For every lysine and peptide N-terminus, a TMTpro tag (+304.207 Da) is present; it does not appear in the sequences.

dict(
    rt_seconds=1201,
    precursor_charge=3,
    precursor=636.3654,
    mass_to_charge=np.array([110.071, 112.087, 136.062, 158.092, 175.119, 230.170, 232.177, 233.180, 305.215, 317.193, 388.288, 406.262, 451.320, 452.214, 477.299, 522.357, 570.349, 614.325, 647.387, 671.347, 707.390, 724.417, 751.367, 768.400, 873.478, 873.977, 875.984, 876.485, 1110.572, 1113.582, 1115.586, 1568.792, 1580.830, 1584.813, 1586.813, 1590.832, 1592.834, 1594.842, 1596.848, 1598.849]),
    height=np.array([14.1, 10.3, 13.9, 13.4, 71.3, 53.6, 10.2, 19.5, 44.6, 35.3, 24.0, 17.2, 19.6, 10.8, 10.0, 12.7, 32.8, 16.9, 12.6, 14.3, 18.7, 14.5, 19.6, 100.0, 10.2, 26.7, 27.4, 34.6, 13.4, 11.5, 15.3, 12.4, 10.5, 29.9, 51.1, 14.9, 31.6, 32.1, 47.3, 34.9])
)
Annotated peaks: 112.087 [R-NH3 immonium] | 158.092 [y1-NH3] | 175.119 [y1] | 305.215 [cleaved tag] | 317.193 [y3] | 406.262 [b1] | 452.214 [int(PGPAE)] | 477.299 [b2] | 570.349 [b5^2+] | 614.325 [y6] | 647.387 [b7^2+] | 671.347 [y7] | 707.390 [b4] | 751.367 [y8-NH3] | 768.400 [y8]
Sequence: TATEKPGPAEAAR 99%
Mods: only the fixed ones; Monoisotopic mass: 1906.0769 Da; Error: -1.3 ppm; Matched intensity: 42%; Bonds covered: 8 of 12; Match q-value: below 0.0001; Protein match: NADPH:adrenodoxin oxidoreductase, mitochondrial (FDXR, P22570); Position in protein: 283-295; Protein's organism: Homo sapiens; Order taken from the database: T3-E4, P8-E10

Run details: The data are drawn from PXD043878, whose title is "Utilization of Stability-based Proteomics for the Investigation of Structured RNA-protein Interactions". In terms of species, the sample is from Homo sapiens. The sample: strain: LNCaP; material: nuclear lysate. Cleaved with trypsin. Fragmentation was carried out by HCD, with Orbitrap Exploris 480 as the instrument.